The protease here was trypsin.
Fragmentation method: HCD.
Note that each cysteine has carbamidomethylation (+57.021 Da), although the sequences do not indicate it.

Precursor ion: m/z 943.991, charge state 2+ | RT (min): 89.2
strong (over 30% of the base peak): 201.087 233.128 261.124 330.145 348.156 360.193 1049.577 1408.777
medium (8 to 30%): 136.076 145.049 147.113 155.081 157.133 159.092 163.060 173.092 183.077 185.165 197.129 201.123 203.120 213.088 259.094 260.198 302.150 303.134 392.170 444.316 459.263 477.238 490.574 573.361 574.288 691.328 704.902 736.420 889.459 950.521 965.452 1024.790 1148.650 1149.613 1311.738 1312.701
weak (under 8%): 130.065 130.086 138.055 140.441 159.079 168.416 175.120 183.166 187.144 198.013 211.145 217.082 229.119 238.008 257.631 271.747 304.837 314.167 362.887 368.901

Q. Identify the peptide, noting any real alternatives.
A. EAFMPYVVDVYELAIK (very high, 99%)

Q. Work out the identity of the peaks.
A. y1-17 (130.086); imm(Y) (136.076); y1 (147.113); a2 (173.092); b2-18 (183.077); b2 (201.087); internal PY-28 (233.128); y2 (260.198); internal PY (261.124); b3-18 (330.145); b3 (348.156); internal PYV (360.193); y4 (444.316); internal PYVV (459.263); internal YVVD (477.238); y5 (573.361); internal PYVVD (574.288); y12^2 (704.902); y6 (736.420); y8 (950.521); y9 (1049.577); y10 (1148.650); y11 (1311.738); y12 (1408.777)

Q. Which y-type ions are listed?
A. y1, y2, y4, y5, y6, y8, y9, y10, y11 and y12.

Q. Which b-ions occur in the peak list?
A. b2 and b3.

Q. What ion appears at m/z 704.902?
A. m/z 704.902 is y12^2: the last 12 residues (PYVVDVYELAIK), charge 2+.